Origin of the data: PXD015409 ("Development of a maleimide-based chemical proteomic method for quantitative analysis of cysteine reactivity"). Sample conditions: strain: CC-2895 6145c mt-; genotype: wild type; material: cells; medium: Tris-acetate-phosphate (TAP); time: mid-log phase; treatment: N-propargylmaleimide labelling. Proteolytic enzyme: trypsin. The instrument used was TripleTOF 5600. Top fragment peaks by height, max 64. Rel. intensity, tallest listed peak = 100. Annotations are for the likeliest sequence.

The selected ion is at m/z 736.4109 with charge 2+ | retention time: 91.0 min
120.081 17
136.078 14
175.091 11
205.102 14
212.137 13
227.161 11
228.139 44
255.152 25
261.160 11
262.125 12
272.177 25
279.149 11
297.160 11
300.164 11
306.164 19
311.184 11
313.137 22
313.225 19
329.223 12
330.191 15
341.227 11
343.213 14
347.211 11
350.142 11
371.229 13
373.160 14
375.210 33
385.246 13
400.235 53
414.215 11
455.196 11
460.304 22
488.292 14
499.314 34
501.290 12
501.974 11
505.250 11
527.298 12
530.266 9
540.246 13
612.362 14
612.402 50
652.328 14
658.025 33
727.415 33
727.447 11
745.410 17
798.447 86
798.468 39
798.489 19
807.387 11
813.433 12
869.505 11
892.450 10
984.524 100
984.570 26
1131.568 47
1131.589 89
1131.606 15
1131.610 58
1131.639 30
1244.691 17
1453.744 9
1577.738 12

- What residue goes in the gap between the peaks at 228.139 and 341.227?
  Observed 113.088, residue mass 113.084, matched to leucine or isoleucine (L/I).

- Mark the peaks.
  272.177,y2 +PR
343.213,y3 +A
400.235,y4 +G
727.415,y7 +DLV
798.447,y8 +A
984.524,y9 +W
1131.589,y10 +F
1244.691,y11 +I
228.139,b3 +GGL
341.227,b4 +I
488.292,b5 +F
745.410,b7 +WA
255.152,y2-NH3
313.225,a4
120.081,imm(F)

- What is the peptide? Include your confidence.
  GGLIFWADLVGAPR - near certain